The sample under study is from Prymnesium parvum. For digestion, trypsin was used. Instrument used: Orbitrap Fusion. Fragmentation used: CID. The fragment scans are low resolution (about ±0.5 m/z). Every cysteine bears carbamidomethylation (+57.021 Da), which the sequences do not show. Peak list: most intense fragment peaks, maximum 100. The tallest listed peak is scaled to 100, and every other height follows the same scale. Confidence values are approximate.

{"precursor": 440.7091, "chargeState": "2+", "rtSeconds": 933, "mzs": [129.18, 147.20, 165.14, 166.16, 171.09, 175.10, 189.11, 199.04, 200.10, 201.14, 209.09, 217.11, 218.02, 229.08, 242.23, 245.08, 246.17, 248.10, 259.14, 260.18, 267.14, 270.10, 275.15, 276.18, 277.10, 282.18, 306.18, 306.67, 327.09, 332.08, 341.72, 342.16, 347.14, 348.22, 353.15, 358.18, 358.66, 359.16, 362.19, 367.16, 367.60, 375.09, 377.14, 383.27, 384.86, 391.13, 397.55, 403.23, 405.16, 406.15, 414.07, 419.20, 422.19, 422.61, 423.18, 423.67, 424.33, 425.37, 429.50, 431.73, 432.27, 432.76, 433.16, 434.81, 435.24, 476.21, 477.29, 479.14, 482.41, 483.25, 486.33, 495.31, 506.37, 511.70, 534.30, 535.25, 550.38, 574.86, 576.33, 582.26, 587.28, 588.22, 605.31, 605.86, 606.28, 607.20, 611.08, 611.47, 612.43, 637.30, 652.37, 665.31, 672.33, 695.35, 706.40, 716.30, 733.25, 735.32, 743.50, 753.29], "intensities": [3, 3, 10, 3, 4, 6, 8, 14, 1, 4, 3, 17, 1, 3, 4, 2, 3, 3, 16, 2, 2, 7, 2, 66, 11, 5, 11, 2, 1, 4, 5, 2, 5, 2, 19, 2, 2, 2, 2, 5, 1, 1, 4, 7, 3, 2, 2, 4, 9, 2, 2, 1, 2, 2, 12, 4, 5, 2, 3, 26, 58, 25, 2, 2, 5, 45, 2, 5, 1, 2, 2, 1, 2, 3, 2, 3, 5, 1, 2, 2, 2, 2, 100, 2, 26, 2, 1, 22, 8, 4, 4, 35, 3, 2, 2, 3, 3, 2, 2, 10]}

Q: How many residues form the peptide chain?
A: Residue count: 7.

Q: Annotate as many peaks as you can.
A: 605.31 -> y5, 276.18 -> b2, 476.21 -> y4, 431.73 -> precursor-H2O(2+), 259.14 -> b2-NH3, 405.16 -> b3, 175.10 -> y1, 347.14 -> y3, 377.14 -> a3, 229.08 -> y2-NH3, 733.25 -> y6, 248.10 -> a2, 246.17 -> y2, 716.30 -> y6-NH3, 588.22 -> y5-NH3, 406.15 -> b3 13C, 477.29 -> y4 13C, 534.30 -> b4, 587.28 -> y5-H2O

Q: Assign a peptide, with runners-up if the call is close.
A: FQEETAR, very high

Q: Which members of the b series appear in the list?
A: b2, b3 and b4.

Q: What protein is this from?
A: Sec1-like protein (AB1Y20_000015, A0AB34K790), residues 399 to 405.

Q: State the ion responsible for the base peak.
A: Ion y5 is the peak at m/z 605.31: the last 5 residues (EETAR), charge 1+.